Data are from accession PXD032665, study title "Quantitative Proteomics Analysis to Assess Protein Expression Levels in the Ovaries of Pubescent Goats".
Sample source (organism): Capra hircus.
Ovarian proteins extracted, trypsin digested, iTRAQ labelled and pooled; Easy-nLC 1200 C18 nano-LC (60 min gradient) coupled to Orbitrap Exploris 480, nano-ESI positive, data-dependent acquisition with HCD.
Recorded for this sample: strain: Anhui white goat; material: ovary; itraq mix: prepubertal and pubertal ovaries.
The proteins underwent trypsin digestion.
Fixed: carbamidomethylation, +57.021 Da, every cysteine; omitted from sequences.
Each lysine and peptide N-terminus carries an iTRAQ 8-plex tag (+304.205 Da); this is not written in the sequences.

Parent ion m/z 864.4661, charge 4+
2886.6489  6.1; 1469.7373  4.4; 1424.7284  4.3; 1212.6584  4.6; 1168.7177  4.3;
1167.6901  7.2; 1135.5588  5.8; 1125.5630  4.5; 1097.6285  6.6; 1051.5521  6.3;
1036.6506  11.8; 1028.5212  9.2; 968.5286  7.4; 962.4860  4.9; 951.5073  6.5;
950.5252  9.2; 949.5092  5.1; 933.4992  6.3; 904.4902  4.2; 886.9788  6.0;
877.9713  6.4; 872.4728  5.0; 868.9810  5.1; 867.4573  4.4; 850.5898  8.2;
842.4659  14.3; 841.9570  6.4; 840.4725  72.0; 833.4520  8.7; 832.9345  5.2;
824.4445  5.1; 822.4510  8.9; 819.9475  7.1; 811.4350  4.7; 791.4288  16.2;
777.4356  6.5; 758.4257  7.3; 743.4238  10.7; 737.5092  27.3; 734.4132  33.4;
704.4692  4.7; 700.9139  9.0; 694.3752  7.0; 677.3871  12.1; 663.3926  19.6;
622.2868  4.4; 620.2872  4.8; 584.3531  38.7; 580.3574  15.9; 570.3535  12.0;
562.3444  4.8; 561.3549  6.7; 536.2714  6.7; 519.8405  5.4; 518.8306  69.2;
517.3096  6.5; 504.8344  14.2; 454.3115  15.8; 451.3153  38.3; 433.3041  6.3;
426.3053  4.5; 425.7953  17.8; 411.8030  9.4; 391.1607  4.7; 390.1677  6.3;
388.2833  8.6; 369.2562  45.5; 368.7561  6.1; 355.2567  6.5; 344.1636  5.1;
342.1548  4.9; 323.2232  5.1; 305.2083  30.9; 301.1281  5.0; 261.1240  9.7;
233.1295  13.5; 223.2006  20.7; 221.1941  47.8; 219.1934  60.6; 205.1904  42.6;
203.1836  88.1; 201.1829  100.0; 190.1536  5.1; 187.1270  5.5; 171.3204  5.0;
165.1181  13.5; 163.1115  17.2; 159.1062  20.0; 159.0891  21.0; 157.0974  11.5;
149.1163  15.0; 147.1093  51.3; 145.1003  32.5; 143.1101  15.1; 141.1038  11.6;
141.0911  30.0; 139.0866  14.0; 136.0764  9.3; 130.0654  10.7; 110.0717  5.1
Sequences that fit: {"KLGEMWNNTAADDKQPYEK": 0.99}
Chemical formula: C125[13C]28H244N38[15N]4O45S; Calculated monoisotopic mass: 3453.8637 Da; Precursor mass error: -8.2 ppm; Intensity explained: 41%; Bond coverage: 16 of 18
Ions assigned: 840.4725: y4, 518.8306: b4^2, 369.2562: b1^2, 584.3531: b5^2, 451.3153: y1, 734.4132: b7^2, 305.2083: intact tag, 737.5092: b1, 159.0891: imm. W, 425.7953: b2^2, 791.4288: b8^2, 580.3574: y2, 454.3115: b3^2, 842.4659: y9-H2O^2, 677.3871: b6^2, 1036.6506: b4, 743.4238: y3, 136.0764: imm. Y, 950.5252: y5-H2O, 700.9139: y6^2, 822.4510: y4-H2O, 833.4520: b9-NH3^2, 850.5898: b2, 968.5286: y5, 758.4257: y7^2, 1167.6901: b5, 951.5073: y5-NH3, 877.9713: y10-H2O^2, 841.9570: b9^2, 1051.5521: y13^2, 433.3041: y1-H2O, 886.9788: y10^2, 1135.5588: y14-H2O^2, 832.9345: b9-H2O^2, 872.4728: b15^3, 562.3444: y2-H2O, 904.4902: b11-NH3^2